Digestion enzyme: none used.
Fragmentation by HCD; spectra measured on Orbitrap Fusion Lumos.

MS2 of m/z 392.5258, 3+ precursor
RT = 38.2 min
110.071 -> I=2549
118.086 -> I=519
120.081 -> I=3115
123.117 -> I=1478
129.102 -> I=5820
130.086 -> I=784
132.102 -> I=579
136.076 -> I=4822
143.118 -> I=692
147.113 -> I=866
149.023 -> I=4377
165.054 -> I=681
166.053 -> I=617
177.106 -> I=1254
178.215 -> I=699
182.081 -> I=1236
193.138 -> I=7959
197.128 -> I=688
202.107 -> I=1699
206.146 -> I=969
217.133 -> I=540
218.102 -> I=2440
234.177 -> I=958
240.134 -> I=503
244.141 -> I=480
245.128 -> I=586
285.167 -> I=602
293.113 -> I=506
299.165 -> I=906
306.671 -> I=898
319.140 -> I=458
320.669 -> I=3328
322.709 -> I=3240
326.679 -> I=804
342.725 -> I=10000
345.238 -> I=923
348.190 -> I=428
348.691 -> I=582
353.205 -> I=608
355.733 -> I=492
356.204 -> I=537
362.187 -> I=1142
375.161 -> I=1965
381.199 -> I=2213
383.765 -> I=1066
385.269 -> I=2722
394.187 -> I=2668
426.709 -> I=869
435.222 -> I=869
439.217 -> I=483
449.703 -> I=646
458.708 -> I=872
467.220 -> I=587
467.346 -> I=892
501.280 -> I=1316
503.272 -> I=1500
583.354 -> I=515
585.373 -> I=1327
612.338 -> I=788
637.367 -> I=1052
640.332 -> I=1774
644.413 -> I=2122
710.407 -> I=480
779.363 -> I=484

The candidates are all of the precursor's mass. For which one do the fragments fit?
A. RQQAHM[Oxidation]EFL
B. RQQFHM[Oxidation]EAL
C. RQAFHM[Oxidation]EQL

RQAFHM[Oxidation]EQL, listed as C.

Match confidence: very strong, 99%
Peak annotations:
| m/z | ion |
|---|---|
| 132.102 | y1 |
| 285.167 | b2 |
| 356.204 | b3 |
| 503.272 | b4 |
| 640.332 | b5 |
| 320.669 | b5^2+ |
| 394.187 | b6^2+ |
| 458.708 | b7^2+ |
| 449.703 | b7-H2O^2+ |
| 612.338 | a5 |
| 110.071 | imm(H) |
| 120.081 | imm(F) |